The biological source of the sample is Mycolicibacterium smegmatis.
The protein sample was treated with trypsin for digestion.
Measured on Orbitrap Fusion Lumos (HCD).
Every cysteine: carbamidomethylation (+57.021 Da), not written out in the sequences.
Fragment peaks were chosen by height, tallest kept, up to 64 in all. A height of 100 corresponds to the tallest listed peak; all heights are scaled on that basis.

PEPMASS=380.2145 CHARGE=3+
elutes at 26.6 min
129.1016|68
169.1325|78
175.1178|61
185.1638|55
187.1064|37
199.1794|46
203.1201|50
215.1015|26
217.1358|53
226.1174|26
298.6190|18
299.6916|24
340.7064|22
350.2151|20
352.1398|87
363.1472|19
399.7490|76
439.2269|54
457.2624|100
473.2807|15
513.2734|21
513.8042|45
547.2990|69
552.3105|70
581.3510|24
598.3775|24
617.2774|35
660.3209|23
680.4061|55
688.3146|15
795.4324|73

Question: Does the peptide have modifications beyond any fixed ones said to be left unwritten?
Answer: No reportable modification.

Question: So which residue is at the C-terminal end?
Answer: R (arginine).

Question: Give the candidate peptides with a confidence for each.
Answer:
  IMVDKLTYR, 0.99

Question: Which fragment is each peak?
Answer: y1 = 175.1178, a2 = 217.1358, y5++ = 340.7064, y3 = 439.2269, y8++ = 513.2734, y4 = 552.3105, y5 = 680.4061, y6 = 795.4324

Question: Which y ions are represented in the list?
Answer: y1, y3, y4, y5, y6 and y8.

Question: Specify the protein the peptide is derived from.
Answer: Signal peptidase I (lepB, I7FJA4), residues 101 to 109.